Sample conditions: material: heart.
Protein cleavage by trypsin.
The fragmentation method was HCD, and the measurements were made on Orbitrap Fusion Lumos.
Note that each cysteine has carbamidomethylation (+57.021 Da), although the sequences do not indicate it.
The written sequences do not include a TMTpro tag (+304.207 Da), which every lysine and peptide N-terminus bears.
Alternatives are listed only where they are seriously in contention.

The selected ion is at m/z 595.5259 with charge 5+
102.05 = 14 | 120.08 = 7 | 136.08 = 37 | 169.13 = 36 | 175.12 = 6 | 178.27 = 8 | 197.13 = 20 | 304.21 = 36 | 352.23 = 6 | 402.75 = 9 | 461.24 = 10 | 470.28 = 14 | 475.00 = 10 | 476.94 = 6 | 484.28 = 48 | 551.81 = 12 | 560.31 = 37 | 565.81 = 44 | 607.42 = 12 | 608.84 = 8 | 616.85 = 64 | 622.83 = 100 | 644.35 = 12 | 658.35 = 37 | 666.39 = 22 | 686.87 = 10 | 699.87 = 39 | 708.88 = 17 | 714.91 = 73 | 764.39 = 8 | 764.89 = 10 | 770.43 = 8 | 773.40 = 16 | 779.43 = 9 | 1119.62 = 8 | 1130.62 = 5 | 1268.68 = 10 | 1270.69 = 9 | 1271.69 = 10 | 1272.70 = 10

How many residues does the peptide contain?
19 residues long.

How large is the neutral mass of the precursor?
In daltons, 2972.593, from (m/z − 1.00728) × 5.

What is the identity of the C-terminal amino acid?
It is arginine (R).

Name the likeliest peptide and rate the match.
RLETYYNATEPVISFYDKR, probability 99%

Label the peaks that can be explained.
102.05 Imm-E, 120.08 Imm-F, 136.08 Imm-Y, 169.13 int. PV-CO, 175.12 y1, 197.13 int. PV, 304.21 y2 2+, 352.23 b3 2+, 402.75 b4 2+, 476.94 y9 3+, 484.28 b5 2+, 560.31 y6 2+, 565.81 b6 2+, 607.42 y2, 616.85 y7 2+, 622.83 b7 2+, 658.35 b8 2+, 666.39 y8 2+, 699.87 b9-H2O 2+, 708.88 b9 2+, 714.91 y9 2+, 764.39 b10-H2O 2+, 764.89 b10-NH3 2+, 770.43 y10-H2O 2+, 773.40 b10 2+, 779.43 y10 2+, 1119.62 y6, 1130.62 b6

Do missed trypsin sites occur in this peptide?
2 missed, following R1 and K18.

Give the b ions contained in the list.
b3, b4, b5, b6, b7, b8, b9 and b10.